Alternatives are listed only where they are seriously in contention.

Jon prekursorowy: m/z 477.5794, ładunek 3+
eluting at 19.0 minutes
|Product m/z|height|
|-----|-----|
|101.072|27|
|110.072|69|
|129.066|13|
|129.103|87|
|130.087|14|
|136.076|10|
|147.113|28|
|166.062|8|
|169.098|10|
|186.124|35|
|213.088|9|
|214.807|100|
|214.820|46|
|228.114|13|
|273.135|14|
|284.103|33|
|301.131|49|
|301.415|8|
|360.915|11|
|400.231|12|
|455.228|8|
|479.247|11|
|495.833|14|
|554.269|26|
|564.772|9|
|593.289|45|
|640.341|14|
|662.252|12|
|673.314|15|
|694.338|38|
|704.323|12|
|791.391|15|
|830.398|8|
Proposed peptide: GAGKPATGPTNSSSAK
Probability correct: 0.90
Precursor error: +0.2 ppm
Intensity explained: 37%
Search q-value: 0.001
Taxon: Homo sapiens
Order not fixed by the main ion series: G1-A2, G3-G8, S12-A15
Assigned peaks: 101.072: a2 | 129.066: b2 | 129.103: y1-H2O | 130.087: y1-NH3 | 147.113: y1 | 479.247: y5 | 593.289: y6 | 640.341: b8 | 694.338: y7 | 791.391: y8 | 830.398: y9-H2O

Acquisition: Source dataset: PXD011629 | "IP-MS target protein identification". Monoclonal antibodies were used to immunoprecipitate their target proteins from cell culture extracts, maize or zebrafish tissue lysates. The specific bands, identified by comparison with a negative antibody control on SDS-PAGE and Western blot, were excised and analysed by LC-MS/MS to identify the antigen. The sample: material: SDS-PAGE gel band of immunoprecipitate; treatment: immunoprecipitation with monoclonal antibody; extract: antibody pull-down, in-gel digest. Protease for the digest: trypsin. Tandem mass spectra were obtained by HCD.